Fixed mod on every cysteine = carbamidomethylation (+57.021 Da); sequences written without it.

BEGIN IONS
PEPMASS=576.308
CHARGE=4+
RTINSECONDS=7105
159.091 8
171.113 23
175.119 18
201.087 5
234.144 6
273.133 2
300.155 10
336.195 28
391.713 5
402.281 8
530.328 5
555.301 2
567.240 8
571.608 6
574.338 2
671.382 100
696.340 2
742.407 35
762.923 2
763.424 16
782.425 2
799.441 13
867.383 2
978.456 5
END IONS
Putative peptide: VAELIGEHLQENGLQPGDVKR (highly likely, 90%)
Share of listed intensity explained: 67%
Order not shown by the fragments: V1-A2, L4-L14, P16-D18, V19-K20
Explained peaks: 171.11 -> b2+, 175.12 -> y1+, 201.09 -> internal-AE, 300.16 -> b3+, 336.20 -> y6++, 391.71 -> y7-NH3++, 402.28 -> y3+, 671.38 -> y6+, 799.44 -> y7+

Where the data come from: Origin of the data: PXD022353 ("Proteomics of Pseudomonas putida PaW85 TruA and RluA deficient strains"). The specimen is from Pseudomonas putida KT2440. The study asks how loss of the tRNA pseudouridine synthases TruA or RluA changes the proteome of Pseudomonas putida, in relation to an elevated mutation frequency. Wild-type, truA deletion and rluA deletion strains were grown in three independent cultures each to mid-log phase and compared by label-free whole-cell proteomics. Conditions of this sample: strain: PaW85 (KT2440 isogenic); material: whole cells; genotype: wild type; medium: M9 glucose + casamino acids; time: mid-log phase. Digestion: trypsin. Instrument: LTQ Orbitrap XL.